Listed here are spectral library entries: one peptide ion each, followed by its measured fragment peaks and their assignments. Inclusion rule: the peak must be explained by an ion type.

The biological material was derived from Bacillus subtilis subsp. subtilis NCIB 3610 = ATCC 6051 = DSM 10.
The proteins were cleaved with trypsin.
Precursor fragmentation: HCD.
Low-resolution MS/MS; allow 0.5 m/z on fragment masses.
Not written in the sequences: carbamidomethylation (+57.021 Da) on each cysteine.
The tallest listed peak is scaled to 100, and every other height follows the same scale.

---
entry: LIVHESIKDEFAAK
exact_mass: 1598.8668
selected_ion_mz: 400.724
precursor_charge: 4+
ms2:
  425.70: 100  # y11³⁺
  637.99: 98  # y11²⁺
  458.82: 58  # y12³⁺
  680.29: 44  # y6
  218.23: 30  # y2
  569.34: 26  # y10²⁺
  436.19: 24  # y4
  289.19: 21  # y3
  687.44: 21  # y12²⁺
  272.17: 20  # y3-NH3
  227.11: 14  # b2
  1008.47: 13  # y9
  681.31: 13  # y6 13C
  209.10: 13  # b2-H2O
Probability correct: 99%

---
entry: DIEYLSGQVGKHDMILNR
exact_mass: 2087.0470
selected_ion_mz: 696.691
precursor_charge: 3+
ms2:
  201.05: 100  # a2
  728.22: 53  # y13²⁺
  784.79: 44  # y14²⁺
  229.11: 39  # b2
  866.40: 36  # y15²⁺
  358.10: 32  # b3
  684.73: 24  # y12²⁺
  898.37: 19  # y7
  646.34: 16  # y5
  1083.51: 16  # y9
  899.35: 12  # y7 13C
  761.31: 12  # y6
  402.22: 10  # y3
  592.08: 8  # y10²⁺
  521.24: 8  # b4
  289.20: 7  # y2
  1182.54: 7  # y10
  762.29: 7  # y6 13C
  515.18: 5  # y4
  359.16: 5  # b3 13C
  272.17: 5  # y2-NH3
Probability correct: 99%

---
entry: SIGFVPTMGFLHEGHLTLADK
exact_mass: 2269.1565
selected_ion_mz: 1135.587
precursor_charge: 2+
ms2:
  884.08: 100  # y16²⁺
  377.15: 53  # a4
  405.23: 53  # b4
  258.12: 35  # b3
  201.19: 22  # b2
  476.26: 22  # a5
  244.09: 22  # y2-H2O
  1126.78: 22  # precursor-H2O²⁺
  333.20: 19  # y3
  486.17: 18  # b5-H2O
  547.41: 18  # y5
  387.14: 18  # b4-H2O
  1035.58: 17  # y19²⁺
  854.41: 16  # y8
  1120.54: 16  # y10
  504.22: 14  # b5
  446.17: 12  # y4
  933.59: 12  # y17²⁺
  262.15: 12  # y2
  583.22: 11  # b6-H2O
  983.50: 11  # y9
Probability correct: 99%

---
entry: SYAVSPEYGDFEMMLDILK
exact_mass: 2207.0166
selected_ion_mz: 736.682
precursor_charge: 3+
ms2:
  251.11: 100  # b2
  223.15: 95  # a2
  322.16: 94  # b3
  863.30: 77  # y7
  260.19: 67  # y2
  732.36: 63  # y6
  488.24: 61  # y4
  601.30: 55  # y5
  561.39: 47  # y9-H2O²⁺
  992.35: 46  # y8
  628.17: 46  # y10²⁺
  356.11: 45  # y3-NH3
Probability correct: 99%